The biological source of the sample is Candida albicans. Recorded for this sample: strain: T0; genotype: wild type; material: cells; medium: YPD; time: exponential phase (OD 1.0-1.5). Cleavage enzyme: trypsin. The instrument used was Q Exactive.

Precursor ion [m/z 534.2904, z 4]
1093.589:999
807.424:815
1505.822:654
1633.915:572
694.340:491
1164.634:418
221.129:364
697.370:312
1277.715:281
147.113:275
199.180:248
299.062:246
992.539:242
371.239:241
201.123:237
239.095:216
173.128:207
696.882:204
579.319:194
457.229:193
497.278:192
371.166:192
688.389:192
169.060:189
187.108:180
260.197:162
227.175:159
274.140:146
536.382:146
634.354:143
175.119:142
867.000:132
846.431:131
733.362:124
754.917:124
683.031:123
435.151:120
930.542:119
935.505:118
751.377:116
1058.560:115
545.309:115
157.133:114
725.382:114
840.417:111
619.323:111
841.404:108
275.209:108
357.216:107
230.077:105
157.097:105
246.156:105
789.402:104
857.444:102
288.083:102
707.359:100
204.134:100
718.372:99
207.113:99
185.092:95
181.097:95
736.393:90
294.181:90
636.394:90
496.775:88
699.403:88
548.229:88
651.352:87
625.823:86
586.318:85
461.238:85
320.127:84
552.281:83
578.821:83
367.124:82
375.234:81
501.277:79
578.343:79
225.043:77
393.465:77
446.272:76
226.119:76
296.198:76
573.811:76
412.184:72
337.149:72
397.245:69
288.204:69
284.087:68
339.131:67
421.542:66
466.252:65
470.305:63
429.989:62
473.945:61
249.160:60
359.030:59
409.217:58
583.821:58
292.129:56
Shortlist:
- ANDTVKIDLATGKIDD(cam)FIK, probability 80%
- other, probability 20%
Peaks accounted for: 147.113 (y1+), 169.060 (b2-NH3+), 173.128 (int. TV-CO), 201.123 (int. TV), 204.134 (y3++), 230.077 (int. ND), 260.197 (y2+), 284.087 (b3-NH3+), 288.083 (int. DD(cam)), 292.129 (int. D(cam)F-CO), 320.127 (int. D(cam)F), 357.216 (int. KID), 435.151 (int. DD(cam)F), 496.775 (y8++), 545.309 (y14+++), 573.811 (y10-H2O++), 578.343 (y15+++), 579.319 (y4+), 694.340 (y5+), 696.882 (y12++), 725.382 (b7-NH3+), 789.402 (y6-H2O+), 807.424 (y6+), 840.417 (b8-NH3+), 857.444 (b8+), 867.000 (y15++), 935.505 (y7+), 992.539 (y8+), 1093.589 (y9+), 1164.634 (y10+), 1277.715 (y11+), 1505.822 (y13+), 1633.915 (y14+)